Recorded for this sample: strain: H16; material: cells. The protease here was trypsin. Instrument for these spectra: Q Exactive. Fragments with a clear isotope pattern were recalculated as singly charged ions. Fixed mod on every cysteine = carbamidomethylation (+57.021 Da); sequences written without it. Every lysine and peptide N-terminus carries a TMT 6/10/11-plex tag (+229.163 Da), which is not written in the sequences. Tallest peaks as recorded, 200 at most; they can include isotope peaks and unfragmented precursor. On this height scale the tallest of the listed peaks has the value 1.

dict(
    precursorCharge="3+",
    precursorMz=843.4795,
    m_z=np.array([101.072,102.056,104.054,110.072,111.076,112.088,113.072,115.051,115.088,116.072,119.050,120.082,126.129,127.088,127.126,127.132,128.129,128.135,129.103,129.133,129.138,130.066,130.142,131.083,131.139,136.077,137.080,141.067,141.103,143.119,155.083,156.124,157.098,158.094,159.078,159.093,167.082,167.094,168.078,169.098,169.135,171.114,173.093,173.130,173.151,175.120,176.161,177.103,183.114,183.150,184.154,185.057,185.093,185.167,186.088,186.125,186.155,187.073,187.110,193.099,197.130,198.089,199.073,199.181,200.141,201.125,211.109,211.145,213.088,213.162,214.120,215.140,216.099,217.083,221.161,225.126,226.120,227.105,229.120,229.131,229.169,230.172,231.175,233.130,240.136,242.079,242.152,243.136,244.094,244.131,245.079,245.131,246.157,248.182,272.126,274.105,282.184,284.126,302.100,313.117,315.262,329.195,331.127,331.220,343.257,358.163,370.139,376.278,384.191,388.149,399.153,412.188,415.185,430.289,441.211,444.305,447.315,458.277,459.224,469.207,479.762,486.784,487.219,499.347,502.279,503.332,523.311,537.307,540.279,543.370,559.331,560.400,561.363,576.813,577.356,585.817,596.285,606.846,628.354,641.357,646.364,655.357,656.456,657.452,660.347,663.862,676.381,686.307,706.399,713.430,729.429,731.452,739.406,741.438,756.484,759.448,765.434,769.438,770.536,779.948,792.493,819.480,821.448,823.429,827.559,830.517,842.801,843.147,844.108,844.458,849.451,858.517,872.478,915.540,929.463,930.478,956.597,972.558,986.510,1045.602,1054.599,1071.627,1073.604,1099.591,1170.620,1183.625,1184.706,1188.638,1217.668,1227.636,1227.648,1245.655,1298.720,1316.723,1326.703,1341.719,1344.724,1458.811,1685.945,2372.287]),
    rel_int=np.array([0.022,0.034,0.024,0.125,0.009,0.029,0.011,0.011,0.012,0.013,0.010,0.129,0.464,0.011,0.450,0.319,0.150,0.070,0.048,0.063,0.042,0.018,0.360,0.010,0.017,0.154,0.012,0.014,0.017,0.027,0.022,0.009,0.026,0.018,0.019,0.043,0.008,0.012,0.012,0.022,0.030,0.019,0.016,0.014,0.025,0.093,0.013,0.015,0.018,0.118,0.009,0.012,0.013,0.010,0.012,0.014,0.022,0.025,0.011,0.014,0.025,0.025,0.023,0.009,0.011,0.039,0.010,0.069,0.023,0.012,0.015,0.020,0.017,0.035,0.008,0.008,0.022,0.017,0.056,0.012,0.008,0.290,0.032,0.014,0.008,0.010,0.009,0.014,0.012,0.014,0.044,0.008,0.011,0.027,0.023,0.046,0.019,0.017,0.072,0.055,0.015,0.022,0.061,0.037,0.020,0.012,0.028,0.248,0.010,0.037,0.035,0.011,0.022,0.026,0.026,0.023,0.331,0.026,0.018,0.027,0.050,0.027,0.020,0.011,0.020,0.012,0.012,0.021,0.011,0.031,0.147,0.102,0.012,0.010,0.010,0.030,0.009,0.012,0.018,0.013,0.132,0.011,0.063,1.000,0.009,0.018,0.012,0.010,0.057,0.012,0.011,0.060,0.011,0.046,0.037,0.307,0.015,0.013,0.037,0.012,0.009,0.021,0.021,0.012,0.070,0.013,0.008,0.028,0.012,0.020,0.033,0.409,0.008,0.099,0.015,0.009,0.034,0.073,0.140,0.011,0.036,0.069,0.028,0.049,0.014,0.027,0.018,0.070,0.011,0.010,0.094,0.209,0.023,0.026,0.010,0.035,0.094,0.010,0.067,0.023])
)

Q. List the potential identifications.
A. TLDSLVGGTDGVLDEGLPLAK, probability 99%

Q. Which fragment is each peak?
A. 376.278 -> y1, 447.315 -> y2, 560.400 -> y3, 657.452 -> y4, 770.536 -> y5, 827.559 -> y6, 956.597 -> y7, 1071.627 -> y8, 1184.706 -> y9, 331.220 -> b1, 444.305 -> b2, 559.331 -> b3, 646.364 -> b4, 759.448 -> b5, 858.517 -> b6, 915.540 -> b7, 972.558 -> b8, 1073.604 -> b9, 1188.638 -> b10, 1245.655 -> b11, 1344.724 -> b12, 430.289 -> y2-NH3, 543.370 -> y3-NH3, 1054.599 -> y8-NH3, 628.354 -> b4-H2O, 741.438 -> b5-H2O, 1170.620 -> b10-H2O, 1227.648 -> b11-H2O, 1326.703 -> b12-H2O, 731.452 -> a5, 830.517 -> a6, 1217.668 -> a11, 1316.723 -> a12, 115.051 -> int(GG), 129.103 -> int(VG-CO), 131.083 -> int(GT-CO), 141.067 -> int(GT-H2O), 143.119 -> int(GL-CO), 157.098 -> int(VG), 159.078 -> int(GT), 171.114 -> int(GL), 173.130 -> int(SL-CO), 183.114 -> int(SL-H2O), 183.150 -> int(LP-CO), 185.167 -> int(LV-CO), 187.073 -> int(EG), 198.089 -> int(GGT-H2O), 199.073 -> int(TD-H2O), 201.125 -> int(SL), 211.145 -> int(LP), 213.162 -> int(LV), 214.120 -> int(VGG), 216.099 -> int(GGT), 217.083 -> int(TD), 229.120 -> int(LD), 245.079 -> int(DE), 272.126 -> int(DGV), 274.105 -> int(GTD), 282.184 -> int(PLA), 302.100 -> int(DEG), 331.127 -> int(GGTD), 358.163 -> int(LDE), 415.185 -> int(LDEG), 102.056 -> imm E, 230.172 -> intact tag, 126.129 -> tag reporter, 127.126 -> tag reporter, 127.132 -> tag reporter, 128.129 -> tag reporter, 128.135 -> tag reporter, 129.133 -> tag reporter, 129.138 -> tag reporter, 130.142 -> tag reporter, 131.139 -> tag reporter, 184.154 -> int(LP-CO) 13C, 231.175 -> intact tag 13C

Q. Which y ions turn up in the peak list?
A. y1, y2, y3, y4, y5, y6, y7, y8 and y9.

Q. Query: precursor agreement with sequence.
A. The calculated m/z comes out at 843.4790, for an error of +0.6 ppm.

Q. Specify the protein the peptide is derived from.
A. PhoH family protein (H16_A2270, Q0K9F4), residues 160 to 180.